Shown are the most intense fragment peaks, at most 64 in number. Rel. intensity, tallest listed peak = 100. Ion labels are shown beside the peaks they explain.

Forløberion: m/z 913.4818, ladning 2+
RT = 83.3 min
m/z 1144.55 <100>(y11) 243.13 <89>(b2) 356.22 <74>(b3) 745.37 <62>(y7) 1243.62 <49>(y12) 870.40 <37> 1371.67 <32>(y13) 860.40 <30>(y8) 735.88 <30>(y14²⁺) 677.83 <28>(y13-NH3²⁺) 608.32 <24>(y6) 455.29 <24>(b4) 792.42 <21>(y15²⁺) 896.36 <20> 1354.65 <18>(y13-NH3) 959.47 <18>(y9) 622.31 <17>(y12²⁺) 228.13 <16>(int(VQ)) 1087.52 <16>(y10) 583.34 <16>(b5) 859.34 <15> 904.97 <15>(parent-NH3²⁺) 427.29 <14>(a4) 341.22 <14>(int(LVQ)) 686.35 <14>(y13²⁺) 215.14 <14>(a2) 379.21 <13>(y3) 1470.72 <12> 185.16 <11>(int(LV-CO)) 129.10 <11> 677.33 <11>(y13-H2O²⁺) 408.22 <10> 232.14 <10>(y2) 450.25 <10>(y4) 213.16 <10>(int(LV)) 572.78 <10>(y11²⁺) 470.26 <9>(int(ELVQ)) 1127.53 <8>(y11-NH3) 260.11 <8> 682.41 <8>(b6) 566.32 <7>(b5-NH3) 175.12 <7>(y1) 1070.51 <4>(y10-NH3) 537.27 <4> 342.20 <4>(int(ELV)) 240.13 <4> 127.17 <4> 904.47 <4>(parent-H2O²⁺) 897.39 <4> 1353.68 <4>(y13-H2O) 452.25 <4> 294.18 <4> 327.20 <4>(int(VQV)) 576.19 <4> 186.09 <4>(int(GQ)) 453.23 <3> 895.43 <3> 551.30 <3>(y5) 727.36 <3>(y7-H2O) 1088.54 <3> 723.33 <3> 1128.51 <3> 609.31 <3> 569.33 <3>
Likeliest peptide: LELVQVGQVDHGTAFGR, near certain
Modified residues: none
Elemental formula: C80H128N24O25
Theoretical neutral mass: 1824.9482 Da
Precursor error: +0.4 ppm
Matched intensity: 84%
Bond coverage: 15 of 16
Species: Nematostella vectensis
Observed mass: 1824.949 Da
Order not shown by the fragments: L1-E2

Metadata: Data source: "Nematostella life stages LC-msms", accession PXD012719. Sample source (organism): Nematostella vectensis. Proteolysis: trypsin. The spectra come from Q Exactive, and fragmentation was by HCD.